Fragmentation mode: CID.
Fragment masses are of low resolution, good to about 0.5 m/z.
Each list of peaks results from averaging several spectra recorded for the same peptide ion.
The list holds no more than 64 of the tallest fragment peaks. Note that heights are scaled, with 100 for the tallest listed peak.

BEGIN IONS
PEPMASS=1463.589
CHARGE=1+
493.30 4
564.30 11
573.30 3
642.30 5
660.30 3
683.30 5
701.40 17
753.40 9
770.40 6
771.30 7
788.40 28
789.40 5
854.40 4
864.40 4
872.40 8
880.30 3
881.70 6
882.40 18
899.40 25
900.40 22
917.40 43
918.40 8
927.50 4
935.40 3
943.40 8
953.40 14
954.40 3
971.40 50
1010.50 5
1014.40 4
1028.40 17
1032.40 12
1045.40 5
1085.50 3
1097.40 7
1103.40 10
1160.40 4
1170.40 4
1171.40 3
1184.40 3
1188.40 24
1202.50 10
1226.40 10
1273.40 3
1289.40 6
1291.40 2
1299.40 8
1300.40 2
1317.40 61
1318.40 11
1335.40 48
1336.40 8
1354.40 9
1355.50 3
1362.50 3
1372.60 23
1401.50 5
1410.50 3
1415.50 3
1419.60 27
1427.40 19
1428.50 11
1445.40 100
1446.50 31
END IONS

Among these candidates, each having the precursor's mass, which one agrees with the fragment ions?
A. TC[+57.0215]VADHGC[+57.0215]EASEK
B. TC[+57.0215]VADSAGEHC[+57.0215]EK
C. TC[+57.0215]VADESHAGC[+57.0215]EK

Best fit: C
Matched fragment ions of the b and y series: 7 for A, 9 for B and 14 for C.

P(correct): 99%
Explained peaks: 564.30 [y5] | 701.40 [y6] | 788.40 [y7] | 917.40 [y8] | 1032.40 [y9] | 1103.40 [y10] | 1202.50 [y11] | 1362.50 [y12] | 971.40 [b9] | 1028.40 [b10] | 1188.40 [b11] | 1317.40 [b12] | 899.40 [y8-H2O] | 882.40 [b8-H2O] | 953.40 [b9-H2O] | 1170.40 [b11-H2O] | 1299.40 [b12-H2O] | 789.40 [y7 13C] | 918.40 [y8 13C] | 954.40 [b9-H2O 13C] | 1171.40 [b11-H2O 13C] | 1300.40 [b12-H2O 13C] | 1318.40 [b12 13C]